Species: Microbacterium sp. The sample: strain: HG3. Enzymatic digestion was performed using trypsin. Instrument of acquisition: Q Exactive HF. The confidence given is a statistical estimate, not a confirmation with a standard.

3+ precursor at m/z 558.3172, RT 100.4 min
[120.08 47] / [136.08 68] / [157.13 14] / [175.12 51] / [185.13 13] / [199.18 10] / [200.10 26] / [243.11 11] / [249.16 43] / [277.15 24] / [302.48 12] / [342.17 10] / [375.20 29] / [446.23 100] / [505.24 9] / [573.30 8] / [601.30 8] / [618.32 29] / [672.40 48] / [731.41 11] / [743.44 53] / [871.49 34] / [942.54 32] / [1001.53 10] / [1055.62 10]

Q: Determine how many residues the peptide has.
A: Peptide length = 16 residues.

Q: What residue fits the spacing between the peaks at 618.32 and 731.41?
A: The difference is 113.09, which corresponds to leucine or isoleucine (L/I), residue mass 113.08.

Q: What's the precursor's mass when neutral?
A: 1671.930 Da, from (m/z − 1.00728) × 3.

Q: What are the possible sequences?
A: IYGGQVLAQALLAAER, 99%

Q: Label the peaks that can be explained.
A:
- 136.08: imm(Y)
- 157.13: internal-LA-CO
- 175.12: y1
- 185.13: internal-LA
- 200.10: internal-AQ
- 243.11: internal-GGQ
- 249.16: a2
- 277.15: b2
- 375.20: y3
- 446.23: y4
- 601.30: b6-NH3
- 618.32: b6
- 672.40: y6
- 731.41: b7
- 743.44: y7
- 871.49: y8
- 942.54: y9
- 1055.62: y10

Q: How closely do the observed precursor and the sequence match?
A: The deviation from the calculated m/z of 558.3175 is -0.6 ppm.

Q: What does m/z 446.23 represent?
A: The peak at m/z 446.23 is the ion y4, which here means the last 4 residues (AAER), charge 1+.

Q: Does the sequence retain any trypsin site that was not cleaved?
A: None.